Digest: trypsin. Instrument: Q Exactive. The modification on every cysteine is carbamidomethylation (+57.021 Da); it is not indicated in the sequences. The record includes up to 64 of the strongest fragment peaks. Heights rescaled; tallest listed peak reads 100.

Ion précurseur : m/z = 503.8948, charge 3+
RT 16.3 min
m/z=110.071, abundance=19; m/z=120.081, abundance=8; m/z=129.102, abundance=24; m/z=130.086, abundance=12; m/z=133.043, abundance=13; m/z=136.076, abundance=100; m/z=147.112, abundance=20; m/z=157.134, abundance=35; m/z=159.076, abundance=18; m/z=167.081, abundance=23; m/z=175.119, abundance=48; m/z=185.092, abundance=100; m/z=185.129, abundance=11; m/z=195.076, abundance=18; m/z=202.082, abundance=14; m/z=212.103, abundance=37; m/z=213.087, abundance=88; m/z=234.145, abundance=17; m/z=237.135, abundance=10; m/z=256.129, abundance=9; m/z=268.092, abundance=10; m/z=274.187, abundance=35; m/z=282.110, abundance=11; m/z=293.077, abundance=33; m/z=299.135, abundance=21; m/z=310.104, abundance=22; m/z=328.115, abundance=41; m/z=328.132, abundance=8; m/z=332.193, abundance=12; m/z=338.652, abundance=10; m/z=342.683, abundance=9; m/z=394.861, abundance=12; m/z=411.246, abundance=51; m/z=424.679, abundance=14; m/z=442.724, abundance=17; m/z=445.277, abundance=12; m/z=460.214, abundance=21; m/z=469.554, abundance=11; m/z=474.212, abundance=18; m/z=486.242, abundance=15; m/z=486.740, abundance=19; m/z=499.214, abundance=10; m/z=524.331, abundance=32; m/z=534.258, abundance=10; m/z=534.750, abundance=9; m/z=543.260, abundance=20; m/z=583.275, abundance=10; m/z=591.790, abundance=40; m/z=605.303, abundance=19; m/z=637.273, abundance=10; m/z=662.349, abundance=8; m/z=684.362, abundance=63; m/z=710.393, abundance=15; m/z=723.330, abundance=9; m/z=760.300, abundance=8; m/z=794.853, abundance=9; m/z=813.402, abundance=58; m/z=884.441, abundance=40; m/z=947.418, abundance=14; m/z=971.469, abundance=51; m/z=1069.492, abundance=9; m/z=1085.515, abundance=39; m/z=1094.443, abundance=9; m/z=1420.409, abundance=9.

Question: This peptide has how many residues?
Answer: Peptide length = 13 residues.

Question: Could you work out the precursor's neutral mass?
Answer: The neutral mass is 1508.663 Da, from (m/z − 1.00728) × 3.

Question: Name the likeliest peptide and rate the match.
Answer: DPDPNSAECLHVR (confidence 99%)

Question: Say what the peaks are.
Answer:
185.092,a2
213.087,b2
684.362,y5
813.402,y6
411.246,y3
971.469,y8
175.119,y1
328.115,b3
591.790,y10++
884.441,y7
1085.515,y9
212.103,internal PN
274.187,y2
524.331,y4
310.104,b3-H2O
299.135,internal PNS
543.260,y9++
110.071,imm H
159.076,internal SA
195.076,b2-H2O
442.724,y7++
486.242,y8++
202.082,internal NS
133.043,imm C(cam)
394.861,y10+++
237.135,internal HV
583.275,y10-NH3++
499.214,internal PNSAE
534.258,y9-H2O++
342.683,y5++
534.750,y9-NH3++